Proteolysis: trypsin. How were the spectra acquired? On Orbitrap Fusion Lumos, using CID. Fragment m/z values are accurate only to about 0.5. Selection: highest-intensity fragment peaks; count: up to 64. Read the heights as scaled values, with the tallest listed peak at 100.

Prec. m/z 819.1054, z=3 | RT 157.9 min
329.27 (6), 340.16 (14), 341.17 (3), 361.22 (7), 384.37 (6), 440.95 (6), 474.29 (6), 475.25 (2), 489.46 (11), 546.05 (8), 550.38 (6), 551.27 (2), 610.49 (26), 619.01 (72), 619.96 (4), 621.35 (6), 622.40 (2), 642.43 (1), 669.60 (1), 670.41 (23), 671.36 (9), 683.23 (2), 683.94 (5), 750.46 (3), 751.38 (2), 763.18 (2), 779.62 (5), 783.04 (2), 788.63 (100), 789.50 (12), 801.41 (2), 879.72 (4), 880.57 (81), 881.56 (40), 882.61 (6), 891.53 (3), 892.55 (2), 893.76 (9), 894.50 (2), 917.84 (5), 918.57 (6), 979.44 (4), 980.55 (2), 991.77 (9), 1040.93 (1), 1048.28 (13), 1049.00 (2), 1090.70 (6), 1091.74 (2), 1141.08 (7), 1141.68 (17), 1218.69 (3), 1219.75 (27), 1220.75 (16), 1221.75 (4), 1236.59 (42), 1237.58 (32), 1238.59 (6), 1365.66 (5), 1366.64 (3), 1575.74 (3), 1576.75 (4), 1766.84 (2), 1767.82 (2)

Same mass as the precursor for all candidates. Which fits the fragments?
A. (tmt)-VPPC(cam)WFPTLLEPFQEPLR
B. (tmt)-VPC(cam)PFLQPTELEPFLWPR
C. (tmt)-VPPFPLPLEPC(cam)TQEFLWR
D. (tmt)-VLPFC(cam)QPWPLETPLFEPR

C.

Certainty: 0.99
Fragment ions:
y12^2+ 788.63
b6 880.57
y9^2+ 619.01
y9 1236.59
b6 M+1 881.56
y9 M+1 1237.58
b9 1219.75
b9^2+ 610.49
b4 670.41
b9 M+1 1220.75
b16^2+ 1048.28
b7^2+ 489.46
b4 M+1 671.36
b15^2+ 991.77
y14^2+ 893.76
b8^2+ 546.05
b17^2+ 1141.08
y2 361.22
b1 329.27
b8 1090.70
y4 621.35
y3 474.29
y10 1365.66
y7 979.44
y5 750.46
y12 1575.74
y9-H2O 1218.69
y10 M+1 1366.64
y10^2+ 683.23
b8 M+1 1091.74
y7 M+1 980.55
y5 M+1 751.38
y3 M+1 475.25
y4 M+1 622.40